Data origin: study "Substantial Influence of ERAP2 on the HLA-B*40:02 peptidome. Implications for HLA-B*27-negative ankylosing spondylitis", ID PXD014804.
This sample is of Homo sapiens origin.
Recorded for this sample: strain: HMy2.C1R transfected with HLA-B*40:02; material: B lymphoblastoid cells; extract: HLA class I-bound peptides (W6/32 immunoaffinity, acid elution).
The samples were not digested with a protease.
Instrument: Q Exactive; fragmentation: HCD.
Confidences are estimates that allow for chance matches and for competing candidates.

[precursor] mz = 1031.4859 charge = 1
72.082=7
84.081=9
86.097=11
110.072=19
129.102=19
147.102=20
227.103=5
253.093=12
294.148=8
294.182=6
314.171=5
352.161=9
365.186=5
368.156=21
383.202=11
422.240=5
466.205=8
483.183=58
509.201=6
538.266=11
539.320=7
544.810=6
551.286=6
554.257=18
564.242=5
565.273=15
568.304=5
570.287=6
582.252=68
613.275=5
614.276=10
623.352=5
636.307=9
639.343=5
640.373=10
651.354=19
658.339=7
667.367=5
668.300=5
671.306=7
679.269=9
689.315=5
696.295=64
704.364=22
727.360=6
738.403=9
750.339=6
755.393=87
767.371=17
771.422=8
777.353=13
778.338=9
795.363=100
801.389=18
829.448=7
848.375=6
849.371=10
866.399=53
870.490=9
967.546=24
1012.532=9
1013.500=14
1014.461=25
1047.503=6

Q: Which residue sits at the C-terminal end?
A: Phenylalanine [F].

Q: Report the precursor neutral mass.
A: (m/z − 1.00728) × 1 = 1030.479 Da.

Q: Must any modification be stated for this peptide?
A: Nope.

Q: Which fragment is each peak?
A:
m/z 801.39: y7+
m/z 368.16: b3+ +TEH
m/z 483.18: b4+ +D
m/z 582.25: b5+ +V
m/z 696.30: b6+ +N
m/z 795.36: b7+ +V
m/z 866.40: b8+ +A
m/z 564.24: b5-H2O+
m/z 679.27: b6-NH3+
m/z 777.35: b7-H2O+
m/z 778.34: b7-NH3+
m/z 849.37: b8-NH3+
m/z 554.26: a5+
m/z 668.30: a6+
m/z 767.37: a7+
m/z 1014.46: prec-NH3+
m/z 253.09: HD internal
m/z 352.16: HDV internal
m/z 466.21: HDVN internal
m/z 72.08: V immonium
m/z 110.07: H immonium

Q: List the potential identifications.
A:
#1 TEHDVNVAF (0.90)

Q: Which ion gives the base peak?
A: Peak at m/z 795.363, assigned b7+: the first 7 residues (TEHDVNV), charge 1+.